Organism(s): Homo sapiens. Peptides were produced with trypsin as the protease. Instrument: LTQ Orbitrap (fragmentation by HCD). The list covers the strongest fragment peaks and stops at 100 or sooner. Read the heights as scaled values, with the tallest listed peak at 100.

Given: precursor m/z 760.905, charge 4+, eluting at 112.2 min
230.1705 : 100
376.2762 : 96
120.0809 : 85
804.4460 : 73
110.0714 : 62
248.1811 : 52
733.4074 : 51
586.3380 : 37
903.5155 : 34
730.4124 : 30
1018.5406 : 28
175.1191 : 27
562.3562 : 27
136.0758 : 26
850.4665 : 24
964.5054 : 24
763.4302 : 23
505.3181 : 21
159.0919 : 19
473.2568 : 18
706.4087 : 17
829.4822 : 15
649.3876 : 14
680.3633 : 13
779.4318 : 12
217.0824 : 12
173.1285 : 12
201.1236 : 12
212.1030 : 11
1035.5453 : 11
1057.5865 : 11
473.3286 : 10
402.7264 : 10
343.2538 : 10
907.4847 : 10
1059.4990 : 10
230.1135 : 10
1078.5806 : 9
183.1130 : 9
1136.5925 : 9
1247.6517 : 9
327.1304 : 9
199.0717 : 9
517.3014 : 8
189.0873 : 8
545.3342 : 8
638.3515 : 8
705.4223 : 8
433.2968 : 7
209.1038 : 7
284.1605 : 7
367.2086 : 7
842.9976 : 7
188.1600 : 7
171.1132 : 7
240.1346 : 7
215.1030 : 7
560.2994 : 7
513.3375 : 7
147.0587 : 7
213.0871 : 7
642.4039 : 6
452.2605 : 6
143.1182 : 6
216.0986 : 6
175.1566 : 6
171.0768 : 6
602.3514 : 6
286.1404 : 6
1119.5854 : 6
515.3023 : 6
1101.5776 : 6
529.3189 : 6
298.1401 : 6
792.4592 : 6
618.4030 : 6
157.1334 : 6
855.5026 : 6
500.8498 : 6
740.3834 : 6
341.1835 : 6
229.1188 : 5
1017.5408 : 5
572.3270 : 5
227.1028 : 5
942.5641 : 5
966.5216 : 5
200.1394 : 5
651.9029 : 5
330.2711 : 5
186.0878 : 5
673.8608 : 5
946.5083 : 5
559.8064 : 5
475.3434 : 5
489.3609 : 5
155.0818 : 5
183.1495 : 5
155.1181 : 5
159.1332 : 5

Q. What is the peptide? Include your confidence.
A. (tmt)-QDLFAVDTQVGTVTSLTAGGSGGSWK(tmt) [near certain, 99%]

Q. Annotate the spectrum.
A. y1 at 376.28, y2 at 562.36, y3 at 649.39, y4 at 706.41, y5 at 763.43, y6 at 850.47, y7 at 907.48, y8 at 964.51, y9 at 1035.55, y10 at 1136.59, b2 at 473.26, b3 at 586.34, b4 at 733.41, b5 at 804.45, b6 at 903.52, b7 at 1018.54, b8 at 1119.59, b9 at 1247.65, y2-NH3 at 545.33, y9-H2O at 1017.54, b8-H2O at 1101.58, int. AV-CO at 143.12, int. TS-H2O at 171.08, int. AV at 171.11, int. TV-CO at 173.13, int. TV-H2O at 183.11, int. AGG at 186.09, int. TS at 189.09, int. DT-H2O at 199.07, int. TV at 201.12, int. TQ-H2O at 212.10, int. VD at 215.10, int. DT at 217.08, int. DL at 229.12, int. TQ at 230.11, int. AVD at 286.14, Imm-F at 120.08, Imm-W at 159.09, whole tag at 230.17

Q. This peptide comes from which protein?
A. Acylamino-acid-releasing enzyme (APEH, P13798), residues 386 to 411.